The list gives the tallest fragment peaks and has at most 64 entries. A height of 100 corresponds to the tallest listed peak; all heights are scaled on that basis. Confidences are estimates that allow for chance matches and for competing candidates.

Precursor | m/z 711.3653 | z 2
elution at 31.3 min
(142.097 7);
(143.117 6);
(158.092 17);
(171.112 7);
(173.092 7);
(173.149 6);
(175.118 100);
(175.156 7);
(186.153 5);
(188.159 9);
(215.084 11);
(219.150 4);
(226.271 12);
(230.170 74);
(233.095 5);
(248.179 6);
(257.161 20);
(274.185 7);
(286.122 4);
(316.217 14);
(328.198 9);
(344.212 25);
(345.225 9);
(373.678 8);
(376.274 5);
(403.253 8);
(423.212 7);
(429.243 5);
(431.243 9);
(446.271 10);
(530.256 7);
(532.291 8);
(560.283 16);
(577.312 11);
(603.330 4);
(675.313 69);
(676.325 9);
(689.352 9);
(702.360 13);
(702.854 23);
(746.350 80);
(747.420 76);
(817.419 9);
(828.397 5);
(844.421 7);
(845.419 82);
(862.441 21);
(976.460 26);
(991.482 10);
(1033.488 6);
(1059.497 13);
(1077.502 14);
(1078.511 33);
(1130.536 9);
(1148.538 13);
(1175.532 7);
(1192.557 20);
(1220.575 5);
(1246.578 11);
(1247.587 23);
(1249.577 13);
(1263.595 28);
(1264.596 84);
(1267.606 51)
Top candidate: [+229.1629]-NSEDAVMTAVR 0.99
Calculated mass: 1420.7183 Da | Precursor error: -1.6 ppm | Share of listed intensity explained: 72% | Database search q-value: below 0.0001 | Protein match: E1A-binding protein p400 (EP400, Q96L91) | Organism: Homo sapiens | Neutral mass: 1420.716 Da
Fragment ions: y1+ = 175.118; y2+ = 274.185; y3+ = 345.225; y4+ = 446.271; y5+ = 577.312; y7+ = 747.420; y8+ = 862.441; y9+ = 991.482; y10+ = 1078.511; b1+ = 344.212; b2+ = 431.243; b3+ = 560.283; b4+ = 675.313; b5+ = 746.350; b6+ = 845.419; b7+ = 976.460; b8+ = 1077.502; b9+ = 1148.538; y1-NH3+ = 158.092; y2-NH3+ = 257.161; y3-NH3+ = 328.198; y4-NH3+ = 429.243; y8-H2O+ = 844.421; y8-NH3++ = 423.212; b6-NH3+ = 828.397; b8-H2O+ = 1059.497; b9-H2O+ = 1130.536; a1+ = 316.217; a2+ = 403.253; a3+ = 532.291; a6+ = 817.419; prec-H2O++ = 702.360; prec-NH3++ = 702.854; int AV-CO = 143.117; int AV = 171.112; int TA = 173.092; int MT-H2O = 215.084; int MT = 233.095; cleaved tag = 230.170

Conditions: The sample is from Homo sapiens. Sample conditions: strain: SaOS-2; material: osteosarcoma cells; tmt mix: MST4 overexpression and empty vector control, three replicates each. The proteins underwent trypsin digestion. Acquisition details: instrument Orbitrap Fusion, fragmentation HCD.